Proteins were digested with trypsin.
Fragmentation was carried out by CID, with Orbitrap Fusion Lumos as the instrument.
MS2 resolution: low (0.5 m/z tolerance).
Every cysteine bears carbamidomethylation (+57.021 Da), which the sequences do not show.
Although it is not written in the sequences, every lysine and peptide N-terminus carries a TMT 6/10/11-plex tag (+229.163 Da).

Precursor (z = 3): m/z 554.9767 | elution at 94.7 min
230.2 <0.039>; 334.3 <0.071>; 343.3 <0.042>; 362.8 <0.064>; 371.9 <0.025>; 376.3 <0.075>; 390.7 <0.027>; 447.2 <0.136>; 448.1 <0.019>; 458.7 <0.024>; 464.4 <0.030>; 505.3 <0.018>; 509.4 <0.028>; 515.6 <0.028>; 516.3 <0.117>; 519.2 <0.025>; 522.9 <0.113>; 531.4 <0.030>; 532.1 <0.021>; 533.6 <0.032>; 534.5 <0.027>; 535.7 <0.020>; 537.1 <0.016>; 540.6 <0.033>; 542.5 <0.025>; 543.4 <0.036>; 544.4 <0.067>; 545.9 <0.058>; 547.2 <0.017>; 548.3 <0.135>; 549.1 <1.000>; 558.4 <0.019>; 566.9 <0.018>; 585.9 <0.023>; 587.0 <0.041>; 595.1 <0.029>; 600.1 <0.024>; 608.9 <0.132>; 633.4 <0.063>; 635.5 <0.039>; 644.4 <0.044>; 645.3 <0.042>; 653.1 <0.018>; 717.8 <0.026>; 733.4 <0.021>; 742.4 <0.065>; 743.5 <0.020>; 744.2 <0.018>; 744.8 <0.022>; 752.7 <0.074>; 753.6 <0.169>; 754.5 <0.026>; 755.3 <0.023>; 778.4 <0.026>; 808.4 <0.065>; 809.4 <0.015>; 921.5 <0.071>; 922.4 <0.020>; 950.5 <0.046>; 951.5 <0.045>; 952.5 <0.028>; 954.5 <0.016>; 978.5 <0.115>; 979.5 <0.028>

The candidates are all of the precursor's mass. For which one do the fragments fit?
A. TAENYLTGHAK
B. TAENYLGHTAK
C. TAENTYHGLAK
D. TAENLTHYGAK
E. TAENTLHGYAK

Answer: B
Matches among the b and y ions: 12 for A, 16 for B, 9 for C, 9 for D and 9 for E.

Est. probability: 99%
Fragment annotation: y1 = 376.3, y2 = 447.2, y2 M+1 = 448.1, y3 = 548.3, precursor-18(3+) = 549.1, b9(2+) = 608.9, b10(2+) = 644.4, y5 = 742.4, y5 M+1 = 743.5, b5 = 808.4, b5 M+1 = 809.4, b6 = 921.5, b6 M+1 = 922.4, b7 = 978.5, b7 M+1 = 979.5